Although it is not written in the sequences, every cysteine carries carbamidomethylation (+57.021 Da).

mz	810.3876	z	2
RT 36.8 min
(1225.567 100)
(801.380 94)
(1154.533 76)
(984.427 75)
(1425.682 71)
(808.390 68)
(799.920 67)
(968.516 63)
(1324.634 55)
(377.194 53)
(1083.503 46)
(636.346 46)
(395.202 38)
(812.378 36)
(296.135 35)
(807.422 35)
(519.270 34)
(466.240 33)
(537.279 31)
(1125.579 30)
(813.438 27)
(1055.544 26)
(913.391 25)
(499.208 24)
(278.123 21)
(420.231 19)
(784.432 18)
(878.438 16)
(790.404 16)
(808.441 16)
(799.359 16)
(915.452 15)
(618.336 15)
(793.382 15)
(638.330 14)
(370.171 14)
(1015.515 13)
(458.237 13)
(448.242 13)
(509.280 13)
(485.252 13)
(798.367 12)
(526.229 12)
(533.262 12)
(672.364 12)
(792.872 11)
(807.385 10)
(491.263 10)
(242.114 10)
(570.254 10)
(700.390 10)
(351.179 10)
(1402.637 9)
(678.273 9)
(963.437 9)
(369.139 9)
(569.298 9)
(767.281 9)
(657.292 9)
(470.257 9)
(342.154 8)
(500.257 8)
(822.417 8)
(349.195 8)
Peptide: GHTVAAVADCFCLAK, 0.99
Monoisotopic mass: 1618.7596 Da
Error: +0.7 ppm
Residues the ladder does not order: G1-H2, C12-L13, A14-K15
Peak annotations: b3-H2O 278.12; b3 296.14; b4-H2O 377.19; b4 395.20; b5 466.24; y4 491.26; a6 509.28; b6-H2O 519.27; b6 537.28; b7-H2O 618.34; b7 636.35; y5 638.33; y6 798.37; precursor-H2O++ 801.38; b9 822.42; y7 913.39; y8 984.43; y9 1083.50; y10 1154.53; y11 1225.57; y12 1324.63; b13 1402.64; y13 1425.68

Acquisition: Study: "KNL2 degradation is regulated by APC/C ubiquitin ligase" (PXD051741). Sample species: Arabidopsis thaliana. Recorded for this sample: extract: IgG bead affinity purification, in-gel tryptic digest. Proteolytic enzyme: trypsin. Measured on maXis.